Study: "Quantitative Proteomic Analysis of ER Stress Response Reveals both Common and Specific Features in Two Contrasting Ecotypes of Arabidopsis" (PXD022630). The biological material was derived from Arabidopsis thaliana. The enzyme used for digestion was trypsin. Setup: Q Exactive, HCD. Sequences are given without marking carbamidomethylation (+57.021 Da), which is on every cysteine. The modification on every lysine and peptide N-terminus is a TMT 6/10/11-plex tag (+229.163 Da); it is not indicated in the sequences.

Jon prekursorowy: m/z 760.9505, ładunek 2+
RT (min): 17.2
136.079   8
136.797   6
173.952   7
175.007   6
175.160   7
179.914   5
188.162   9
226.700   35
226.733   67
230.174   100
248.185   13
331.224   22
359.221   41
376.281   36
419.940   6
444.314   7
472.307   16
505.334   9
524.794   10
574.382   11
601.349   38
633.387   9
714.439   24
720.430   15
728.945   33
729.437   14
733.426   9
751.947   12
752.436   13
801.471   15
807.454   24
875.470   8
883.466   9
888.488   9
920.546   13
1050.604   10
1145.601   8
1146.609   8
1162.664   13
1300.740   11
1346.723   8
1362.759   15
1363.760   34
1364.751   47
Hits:
1. ELELSSQEK	0.99
Modifications: only the fixed ones
Molecular formula: C60[13C]8H115N13[15N]2O23
Monoisotopic mass: 1519.8499 Da
Precursor mass error: +24.0 ppm
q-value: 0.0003
Measured neutral mass: 1519.886 Da
Order taken from the database: none
Peaks accounted for:
376.281: y1 +K
505.334: y2 +E
633.387: y3 +Q
720.430: y4 +S
807.454: y5 +S
920.546: y6 +L
1162.664: y8 +LE
359.221: b1 +E
472.307: b2 +L
601.349: b3 +E
714.439: b4 +L
801.471: b5 +S
888.488: b6 +S
1145.601: b8 +QE
331.224: a1
444.314: a2
751.947: p-H2O++
752.436: p-NH3++
230.174: intact tag
1146.609: b8 13C